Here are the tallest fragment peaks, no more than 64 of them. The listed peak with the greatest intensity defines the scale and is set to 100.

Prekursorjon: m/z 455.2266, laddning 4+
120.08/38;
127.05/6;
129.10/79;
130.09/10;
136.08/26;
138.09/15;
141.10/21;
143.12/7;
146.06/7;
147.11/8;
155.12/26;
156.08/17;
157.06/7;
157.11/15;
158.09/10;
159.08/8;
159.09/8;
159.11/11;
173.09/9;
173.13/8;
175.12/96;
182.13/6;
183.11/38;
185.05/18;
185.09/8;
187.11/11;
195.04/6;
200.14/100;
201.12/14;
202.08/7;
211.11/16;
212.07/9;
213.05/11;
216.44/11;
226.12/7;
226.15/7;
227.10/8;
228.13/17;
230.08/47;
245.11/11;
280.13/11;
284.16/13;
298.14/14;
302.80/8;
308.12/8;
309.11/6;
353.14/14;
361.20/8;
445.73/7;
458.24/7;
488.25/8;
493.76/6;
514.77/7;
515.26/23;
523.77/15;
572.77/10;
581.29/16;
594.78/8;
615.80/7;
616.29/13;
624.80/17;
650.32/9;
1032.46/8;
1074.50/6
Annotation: {"y1 +R": 175.12, "y3+++ +GR": 130.09, "y9++": 488.25, "y10++ +A": 523.77, "y11++ +D": 581.29, "y12++ +S": 624.80, "b2 +NL": 228.13, "y1-H2O": 157.11, "y1-NH3": 158.09, "y4-NH3": 458.24, "y10-H2O++": 514.77, "y10-NH3++": 515.26, "y11-NH3++": 572.77, "y12-H2O++": 615.80, "y12-NH3++": 616.29, "b2-NH3": 211.11, "a2": 200.14}
Leading candidate: NLDNLSDAGSERASGRR (fairly confident, 90%)
Molecular formula: C70H120N28O29 | Monoisotopic mass: 1816.8776 Da | Mass error: -0.2 ppm | Bond coverage: 7 of 16 | Measured neutral mass: 1816.877 Da | Residues whose order the peaks leave open: N1-L2, D3-L5, G9-S14, G15-R16

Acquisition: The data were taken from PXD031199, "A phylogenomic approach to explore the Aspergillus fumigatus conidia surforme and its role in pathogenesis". Sample conditions: material: conidial surface peptides (trypsin shaving); medium: potato dextrose agar. Peptides were produced with trypsin as the protease. Mass spectrometer used: Q Exactive HF.